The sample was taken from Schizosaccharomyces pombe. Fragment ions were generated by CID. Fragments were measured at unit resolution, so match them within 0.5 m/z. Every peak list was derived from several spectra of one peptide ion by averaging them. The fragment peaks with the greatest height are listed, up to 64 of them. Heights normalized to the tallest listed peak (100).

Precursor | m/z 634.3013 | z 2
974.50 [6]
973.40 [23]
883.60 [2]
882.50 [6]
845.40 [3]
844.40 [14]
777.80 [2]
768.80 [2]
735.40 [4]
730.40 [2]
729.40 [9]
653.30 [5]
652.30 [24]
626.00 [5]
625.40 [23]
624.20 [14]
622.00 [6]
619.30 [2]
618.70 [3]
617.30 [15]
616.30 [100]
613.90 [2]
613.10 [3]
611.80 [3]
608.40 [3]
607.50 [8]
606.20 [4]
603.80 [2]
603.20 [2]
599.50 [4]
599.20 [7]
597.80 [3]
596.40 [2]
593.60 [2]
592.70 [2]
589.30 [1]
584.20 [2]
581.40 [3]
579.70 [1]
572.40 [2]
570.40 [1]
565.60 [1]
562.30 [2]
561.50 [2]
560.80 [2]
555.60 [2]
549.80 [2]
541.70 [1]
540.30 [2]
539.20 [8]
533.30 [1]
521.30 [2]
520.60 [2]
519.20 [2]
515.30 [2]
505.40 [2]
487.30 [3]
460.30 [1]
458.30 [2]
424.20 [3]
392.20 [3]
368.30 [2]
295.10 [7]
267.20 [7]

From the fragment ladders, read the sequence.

Precursor m/z 634.3013 at 2+ works out to 1266.588 Da neutral mass.

y ions: C-terminus first, starting mass water plus a proton (19.018):
y? 519.20: +500.18 = an unassigned stretch
y? 616.30: +97.10 = P
y? 729.40: +113.10 = L/I
y? 844.40: +115.00 = D
y? 973.40: +129.00 = E
Final y -> MH+: 294.20 = a gap consistent with F + F, or F + M(+15.99), or M + Y, or M(+15.99) + M(+15.99)

Starting from a proton (1.007), the b series reads from the N-terminus:
b2 295.10: +294.09 = a gap consistent with F + F, or F + M(+15.99), or M + Y, or M(+15.99) + M(+15.99)
b3 424.20: +129.10 = E
b4 539.20: +115.00 = D
b5 652.30: +113.10 = L/I

Sequence with mass gaps: [gap 294.09]EDLP[gap 500.18]. L = Leu or Ile.

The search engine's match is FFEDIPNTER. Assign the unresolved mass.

The gap of 294.09 is FF, calculated 294.137.
The gap of 500.18 is NTER, calculated 500.234.
Calculated mass 1266.588 Da; observed 1266.588 Da.

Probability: 0.99
Peak identities: 616.30 y5, 652.30 b5, 625.40 p-H2O²⁺, 973.40 y8, 617.30 y5+i, 844.40 y7, 624.20 a5, 729.40 y6, 539.20 b4, 599.20 y5-NH3, 295.10 b2, 267.20 a2, 974.50 y8+i, 653.30 b5+i, 424.20 b3, 487.30 y8²⁺, 521.30 b4-H2O, 519.20 y4, 560.80 y9²⁺, 730.40 y6+i, 540.30 b4+i